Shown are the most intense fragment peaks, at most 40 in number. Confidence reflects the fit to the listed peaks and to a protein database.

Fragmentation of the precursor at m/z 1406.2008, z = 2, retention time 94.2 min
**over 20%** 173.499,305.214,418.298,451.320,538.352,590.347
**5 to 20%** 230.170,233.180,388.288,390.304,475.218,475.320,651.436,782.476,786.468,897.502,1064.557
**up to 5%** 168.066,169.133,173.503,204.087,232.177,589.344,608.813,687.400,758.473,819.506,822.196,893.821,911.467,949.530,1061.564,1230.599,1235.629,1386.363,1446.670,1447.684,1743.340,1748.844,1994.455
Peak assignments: 451.32 (y1), 538.35 (y2), 651.44 (y3), 782.48 (y4), 897.50 (y5), 1230.60 (y8), 1446.67 (y10), 418.30 (b1), 475.32 (b2), 590.35 (b3), 687.40 (b4), 786.47 (b5), 949.53 (b6), 1064.56 (b7), 390.30 (a1), 758.47 (a5), 475.22 (internal DPVY), 305.21 (whole tag), 1447.68 (y10 isotope)
Peptide matches:
- (+304.21)-LGDPVYDSTISESMDDMLSK(+304.21) [near certain, 99%]
Molecular formula: C108[13C]14H197N23[15N]4O43S2
Matched intensity: 74%
Bonds covered: 14 of 19
Protein's organism: Rattus norvegicus
Precursor neutral mass: 2810.387 Da
Residues the ladder does not order: S8-I10, S11-E12, S13-D15

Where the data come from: Biological source: Rattus norvegicus. Sample details: material: whole brain. The proteins had been digested by trypsin. Precursors were fragmented using HCD; instrument: Orbitrap Fusion.